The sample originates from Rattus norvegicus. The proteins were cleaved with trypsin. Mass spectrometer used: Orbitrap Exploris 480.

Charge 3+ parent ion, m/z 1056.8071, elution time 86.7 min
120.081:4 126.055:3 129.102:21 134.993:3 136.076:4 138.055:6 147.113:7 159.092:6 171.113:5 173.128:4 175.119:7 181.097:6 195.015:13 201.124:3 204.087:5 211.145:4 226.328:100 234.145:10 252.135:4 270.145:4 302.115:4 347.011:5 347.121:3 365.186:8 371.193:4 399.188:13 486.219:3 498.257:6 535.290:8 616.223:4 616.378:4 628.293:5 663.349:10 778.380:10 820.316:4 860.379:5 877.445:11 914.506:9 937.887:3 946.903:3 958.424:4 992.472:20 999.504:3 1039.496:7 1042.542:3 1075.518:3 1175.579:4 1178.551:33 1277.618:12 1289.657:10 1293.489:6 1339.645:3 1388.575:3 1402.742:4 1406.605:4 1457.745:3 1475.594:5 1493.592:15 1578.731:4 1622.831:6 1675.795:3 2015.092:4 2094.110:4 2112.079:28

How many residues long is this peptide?
It has 29 residues.

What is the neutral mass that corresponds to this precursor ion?
Neutral mass: 3167.399 Da; formula: (m/z − 1.00728) × 3.

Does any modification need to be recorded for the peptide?
No, none to report.

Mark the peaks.
147.113 [y1], 234.145 [y2], 365.186 [y3], 535.290 [y5], 663.349 [y6], 778.380 [y7], 877.445 [y8], 992.472 [y9], 1178.551 [y10], 1277.618 [y11], 1578.731 [y14], 1675.795 [y15], 347.121 [b4], 820.316 [b8], 1293.489 [b12], 1493.592 [b14], 129.102 [y1-H2O], 616.223 [b7-H2O], 1388.575 [b13-H2O], 1475.594 [b14-H2O], 937.887 [b18-NH3^2], 252.135 [internal PTA-H2O], 270.145 [internal PTA], 399.188 [internal PTAE], 498.257 [internal PTAEV], 159.092 [immonium W]

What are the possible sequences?
SSGDGTEWDKDDLSPTAEVWDVDQGLMSK
Confidence: very high, 99%

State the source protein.
Striatin-3 (Strn3, P58405), residues 319 to 347.

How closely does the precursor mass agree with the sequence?
The mass error is +3.7 ppm, as the calculated m/z is 1056.8032.

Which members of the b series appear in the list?
b4, b8, b12 and b14.

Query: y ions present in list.
y1, y2, y3, y5, y6, y7, y8, y9, y10, y11, y14 and y15.